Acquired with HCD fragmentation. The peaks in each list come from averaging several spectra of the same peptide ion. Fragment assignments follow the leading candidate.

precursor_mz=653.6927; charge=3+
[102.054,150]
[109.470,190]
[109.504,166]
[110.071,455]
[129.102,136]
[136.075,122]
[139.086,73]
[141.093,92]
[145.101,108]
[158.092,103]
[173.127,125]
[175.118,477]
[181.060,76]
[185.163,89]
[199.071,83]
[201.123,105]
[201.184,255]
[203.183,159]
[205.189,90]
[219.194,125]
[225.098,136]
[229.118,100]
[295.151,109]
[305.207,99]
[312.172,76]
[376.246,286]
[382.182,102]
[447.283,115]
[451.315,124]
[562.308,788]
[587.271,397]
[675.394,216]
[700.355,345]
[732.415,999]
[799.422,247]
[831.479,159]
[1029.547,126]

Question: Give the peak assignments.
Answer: immonium E at 102.05, immonium H at 110.07, y_1-NH3 at 158.09, internal SI-CO at 173.13, y_1 at 175.12, internal SI at 201.12, internal SH at 225.10, internal DL at 229.12, y_2-NH3 at 295.15, cleaved tag at 305.21, y_2 at 312.17, b_1 at 376.25, y_3-NH3 at 382.18, b_2 at 447.28, b_3 at 562.31, y_5 at 587.27, b_4 at 675.39, y_6 at 700.36, b_5 at 732.42, y_7 at 799.42, b_6 at 831.48, b_8-H2O at 1029.55

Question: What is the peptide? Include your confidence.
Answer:
  [+304.2054]-AADLGVESIVIGMSHR - 99%

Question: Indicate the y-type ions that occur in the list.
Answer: y1, y2, y5, y6 and y7.